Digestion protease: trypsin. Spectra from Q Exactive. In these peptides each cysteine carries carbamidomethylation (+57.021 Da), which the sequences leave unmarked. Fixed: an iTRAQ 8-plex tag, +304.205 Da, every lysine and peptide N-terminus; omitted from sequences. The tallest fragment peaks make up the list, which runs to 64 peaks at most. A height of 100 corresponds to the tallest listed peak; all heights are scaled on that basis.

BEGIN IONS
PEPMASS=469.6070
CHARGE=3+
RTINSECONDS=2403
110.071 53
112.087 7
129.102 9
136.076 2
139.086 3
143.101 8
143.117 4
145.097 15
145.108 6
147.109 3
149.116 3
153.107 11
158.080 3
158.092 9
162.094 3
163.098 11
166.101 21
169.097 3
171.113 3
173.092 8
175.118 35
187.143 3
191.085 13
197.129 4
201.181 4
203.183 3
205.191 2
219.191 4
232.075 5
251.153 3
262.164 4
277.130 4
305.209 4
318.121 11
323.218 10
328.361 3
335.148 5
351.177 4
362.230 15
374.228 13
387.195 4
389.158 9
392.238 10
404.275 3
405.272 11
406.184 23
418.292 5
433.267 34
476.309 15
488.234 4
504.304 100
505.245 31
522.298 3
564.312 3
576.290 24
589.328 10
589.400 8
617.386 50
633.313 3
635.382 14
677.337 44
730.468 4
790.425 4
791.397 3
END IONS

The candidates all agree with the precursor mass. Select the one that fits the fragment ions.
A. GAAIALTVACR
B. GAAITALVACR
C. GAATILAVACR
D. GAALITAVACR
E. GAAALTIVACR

D (GAALITAVACR).

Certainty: near certain
Fragment matches:
ion	m/z
R-NH3 immonium	112.09
int AV-CO	143.12
int TA-CO	145.10
y1-NH3	158.09
int AV	171.11
int TA	173.09
y1	175.12
int AC	232.08
whole tag	305.21
y2-NH3	318.12
y2	335.15
b1	362.23
y7-NH3^2	387.20
y3-NH3	389.16
a2	405.27
y3	406.18
b2	433.27
a3	476.31
y4-NH3	488.23
b3	504.30
y4	505.25
y5	576.29
b4	617.39
y6	677.34
b5	730.47
y7	790.43